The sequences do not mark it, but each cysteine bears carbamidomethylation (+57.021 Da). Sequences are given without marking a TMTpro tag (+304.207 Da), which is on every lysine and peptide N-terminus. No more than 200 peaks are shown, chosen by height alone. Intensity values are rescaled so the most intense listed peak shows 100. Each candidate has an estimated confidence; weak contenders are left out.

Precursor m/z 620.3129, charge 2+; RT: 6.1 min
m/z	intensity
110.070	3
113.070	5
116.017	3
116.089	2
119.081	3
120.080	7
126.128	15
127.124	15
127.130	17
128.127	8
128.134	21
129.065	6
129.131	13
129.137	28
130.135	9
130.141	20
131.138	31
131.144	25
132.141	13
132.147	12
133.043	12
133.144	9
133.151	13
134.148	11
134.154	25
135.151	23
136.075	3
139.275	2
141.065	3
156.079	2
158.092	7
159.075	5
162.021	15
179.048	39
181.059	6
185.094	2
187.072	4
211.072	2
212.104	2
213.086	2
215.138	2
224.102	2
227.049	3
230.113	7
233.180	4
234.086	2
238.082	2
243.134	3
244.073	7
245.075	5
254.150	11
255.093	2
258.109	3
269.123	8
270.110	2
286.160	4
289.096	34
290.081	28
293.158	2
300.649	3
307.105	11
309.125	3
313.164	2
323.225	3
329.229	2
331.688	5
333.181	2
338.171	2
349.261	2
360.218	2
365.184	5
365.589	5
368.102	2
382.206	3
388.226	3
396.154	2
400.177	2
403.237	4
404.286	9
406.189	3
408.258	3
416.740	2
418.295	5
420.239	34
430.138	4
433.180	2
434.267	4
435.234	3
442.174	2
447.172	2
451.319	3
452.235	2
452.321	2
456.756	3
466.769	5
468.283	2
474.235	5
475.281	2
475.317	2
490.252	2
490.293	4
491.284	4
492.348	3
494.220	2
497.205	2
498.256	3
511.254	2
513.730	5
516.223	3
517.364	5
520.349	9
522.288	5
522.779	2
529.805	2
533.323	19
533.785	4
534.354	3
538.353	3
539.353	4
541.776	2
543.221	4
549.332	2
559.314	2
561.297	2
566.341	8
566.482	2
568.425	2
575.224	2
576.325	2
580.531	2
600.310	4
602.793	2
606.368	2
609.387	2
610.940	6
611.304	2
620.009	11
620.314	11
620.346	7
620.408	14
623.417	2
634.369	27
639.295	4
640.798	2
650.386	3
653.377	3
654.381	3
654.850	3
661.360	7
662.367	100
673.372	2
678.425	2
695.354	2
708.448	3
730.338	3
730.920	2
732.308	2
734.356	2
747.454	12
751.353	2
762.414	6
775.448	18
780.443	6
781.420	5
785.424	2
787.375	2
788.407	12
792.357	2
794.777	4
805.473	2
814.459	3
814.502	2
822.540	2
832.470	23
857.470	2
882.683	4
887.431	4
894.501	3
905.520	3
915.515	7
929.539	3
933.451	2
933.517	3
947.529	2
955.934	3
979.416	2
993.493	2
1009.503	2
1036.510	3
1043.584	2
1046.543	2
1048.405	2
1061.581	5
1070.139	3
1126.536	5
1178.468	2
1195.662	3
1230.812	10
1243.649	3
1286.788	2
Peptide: DLELGTQC (almost certain)
Mods: only the fixed ones | Error: -2.0 ppm | Backbone bonds with an ion: 7 of 7 | Neutral mass: 1238.611 Da | Residues whose order the peaks leave open: none
Peaks accounted for: 662.367 b3 | 179.048 y1 | 420.239 b1 | 289.096 y2-H2O | 131.138 tag reporter | 290.081 y2-NH3 | 129.137 tag reporter | 634.369 a3 | 134.154 tag reporter | 131.144 tag reporter | 832.470 b5 | 135.151 tag reporter | 128.134 tag reporter | 130.141 tag reporter | 533.323 b2 | 775.448 b4 | 127.130 tag reporter | 127.124 tag reporter | 126.128 tag reporter | 129.131 tag reporter | 132.141 tag reporter | 133.151 tag reporter | 133.043 imm(C(cam)) | 132.147 tag reporter | 747.454 a4 | 307.105 y2 | 620.314 precursor^2 | 134.148 tag reporter | 130.135 tag reporter | 133.144 tag reporter | 128.127 tag reporter | 915.515 b6-H2O | 230.113 TQ internal | 1061.581 b7 | 159.075 GT internal | 933.517 b6 | 141.065 GT-H2O internal | 814.459 b5-H2O | 243.134 LE internal | 905.520 a6 | 212.104 TQ-H2O internal | 215.138 LE-CO internal | 611.304 precursor-H2O^2

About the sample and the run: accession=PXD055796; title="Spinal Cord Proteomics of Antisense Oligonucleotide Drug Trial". In terms of species, the sample is from Homo sapiens. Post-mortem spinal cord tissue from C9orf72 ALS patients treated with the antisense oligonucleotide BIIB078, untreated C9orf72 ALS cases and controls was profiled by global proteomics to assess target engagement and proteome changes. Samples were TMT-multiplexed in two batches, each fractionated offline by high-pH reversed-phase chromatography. The sample: run type: fraction series; material: spinal cord tissue; extract: high-pH reversed-phase peptide fraction; fraction: 43. The protein sample was treated with trypsin for digestion. The spectra come from Orbitrap Astral, and fragmentation was by HCD.